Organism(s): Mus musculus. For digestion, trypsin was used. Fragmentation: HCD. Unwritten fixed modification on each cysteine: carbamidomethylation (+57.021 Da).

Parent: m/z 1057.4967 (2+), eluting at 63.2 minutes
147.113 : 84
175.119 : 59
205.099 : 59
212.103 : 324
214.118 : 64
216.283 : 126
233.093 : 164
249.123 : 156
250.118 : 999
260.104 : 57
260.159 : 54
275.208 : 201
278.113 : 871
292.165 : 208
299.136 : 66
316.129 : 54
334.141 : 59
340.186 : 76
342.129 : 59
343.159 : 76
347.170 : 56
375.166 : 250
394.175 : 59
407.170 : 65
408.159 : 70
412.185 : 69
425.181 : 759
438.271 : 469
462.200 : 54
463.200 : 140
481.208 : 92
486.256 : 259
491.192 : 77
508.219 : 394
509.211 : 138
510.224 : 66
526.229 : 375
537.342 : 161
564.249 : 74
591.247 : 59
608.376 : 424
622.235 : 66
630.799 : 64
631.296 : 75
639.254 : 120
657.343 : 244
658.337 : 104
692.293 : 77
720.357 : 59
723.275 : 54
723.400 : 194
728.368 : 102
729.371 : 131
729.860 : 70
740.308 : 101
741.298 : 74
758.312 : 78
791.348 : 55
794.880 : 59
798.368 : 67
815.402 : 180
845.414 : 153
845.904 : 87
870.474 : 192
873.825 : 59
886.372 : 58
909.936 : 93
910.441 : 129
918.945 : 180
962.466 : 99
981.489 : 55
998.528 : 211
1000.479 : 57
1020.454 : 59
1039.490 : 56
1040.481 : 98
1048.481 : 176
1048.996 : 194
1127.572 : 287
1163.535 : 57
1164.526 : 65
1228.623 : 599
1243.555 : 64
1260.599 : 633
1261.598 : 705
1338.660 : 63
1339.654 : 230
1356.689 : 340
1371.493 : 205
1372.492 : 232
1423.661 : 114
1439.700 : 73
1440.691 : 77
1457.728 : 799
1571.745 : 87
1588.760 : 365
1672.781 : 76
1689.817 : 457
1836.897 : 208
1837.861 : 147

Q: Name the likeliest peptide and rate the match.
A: NYFTMTQTEQFDAVYKK (very strong, 99%)

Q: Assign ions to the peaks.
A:
m/z 147.113: y1+
m/z 275.208: y2+
m/z 438.271: y3+
m/z 537.342: y4+
m/z 608.376: y5+
m/z 723.400: y6+
m/z 870.474: y7+
m/z 998.528: y8+
m/z 1127.572: y9+
m/z 1228.623: y10+
m/z 1356.689: y11+
m/z 1457.728: y12+
m/z 729.371: y12++
m/z 1588.760: y13+
m/z 794.880: y13++
m/z 1689.817: y14+
m/z 845.414: y14++
m/z 1836.897: y15+
m/z 918.945: y15++
m/z 1000.479: y16++
m/z 278.113: b2+
m/z 425.181: b3+
m/z 526.229: b4+
m/z 758.312: b6+
m/z 886.372: b7+
m/z 981.489: y8-NH3+
m/z 1338.660: y11-H2O+
m/z 1339.654: y11-NH3+
m/z 1439.700: y12-H2O+
m/z 1440.691: y12-NH3+
m/z 720.357: y12-H2O++
m/z 1571.745: y13-NH3+
m/z 1672.781: y14-NH3+
m/z 909.936: y15-H2O++
m/z 910.441: y15-NH3++
m/z 260.104: b2-H2O+
m/z 407.170: b3-H2O+
m/z 408.159: b3-NH3+
m/z 508.219: b4-H2O+
m/z 509.211: b4-NH3+
m/z 639.254: b5-H2O+
m/z 740.308: b6-H2O+
m/z 741.298: b6-NH3+
m/z 250.118: a2+
m/z 1048.481: precursor-H2O++
m/z 1048.996: precursor-NH3++
m/z 205.099: int. TM-CO
m/z 233.093: int. TM
m/z 249.123: int. FT
m/z 292.165: int. YK
m/z 334.141: int. TMT
m/z 394.175: int. YFT-H2O
m/z 412.185: int. YFT
m/z 462.200: int. TMTQ
m/z 481.208: int. FTMT

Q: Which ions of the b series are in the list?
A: b2, b3, b4, b6 and b7.

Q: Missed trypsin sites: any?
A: 1 skipped, after K16.

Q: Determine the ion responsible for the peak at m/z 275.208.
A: The peak at m/z 275.208 comes from y2+, that is, the last 2 residues (KK), charge 1+.